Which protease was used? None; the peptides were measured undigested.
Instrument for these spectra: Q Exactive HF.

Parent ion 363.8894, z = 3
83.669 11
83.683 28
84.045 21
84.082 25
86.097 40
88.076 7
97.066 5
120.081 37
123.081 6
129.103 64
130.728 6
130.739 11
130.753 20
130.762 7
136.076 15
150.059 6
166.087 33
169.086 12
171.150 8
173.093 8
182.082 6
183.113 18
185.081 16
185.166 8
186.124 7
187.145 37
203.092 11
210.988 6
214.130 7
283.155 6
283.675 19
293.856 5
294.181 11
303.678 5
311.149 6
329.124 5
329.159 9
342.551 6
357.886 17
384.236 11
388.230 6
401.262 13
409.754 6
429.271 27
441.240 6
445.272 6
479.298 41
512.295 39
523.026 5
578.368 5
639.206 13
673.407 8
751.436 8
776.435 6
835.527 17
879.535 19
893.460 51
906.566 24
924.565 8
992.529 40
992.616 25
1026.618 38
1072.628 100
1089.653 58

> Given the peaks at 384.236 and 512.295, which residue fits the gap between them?
The observed gap, 128.059, agrees with the residue mass of glutamine (Q), 128.059.

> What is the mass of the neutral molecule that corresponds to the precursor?
Neutral mass = 3 × (m/z − 1.00728) = 1088.646 Da.

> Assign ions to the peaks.
294.181: y2 +FK
479.298: y4 +GK
578.368: y5 +V
214.130: b2 +GR
384.236: b4 +IG
512.295: b5 +Q
129.103: y1-H2O
357.886: prec-H2O(3+)
1089.653: prec
84.045: Q-NH3 immonium
84.082: K-NH3 immonium
86.097: L/I immonium
120.081: F immonium

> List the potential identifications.
GRIGQVGKFK
ID confidence: 99%

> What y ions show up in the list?
y2, y4 and y5.

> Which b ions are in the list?
b2, b4 and b5.

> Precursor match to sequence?
The deviation from the calculated m/z of 363.8891 is +0.8 ppm.

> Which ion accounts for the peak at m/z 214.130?
The ion at m/z 214.130 is b2, corresponding to the first 2 residues (GR), charge 1+.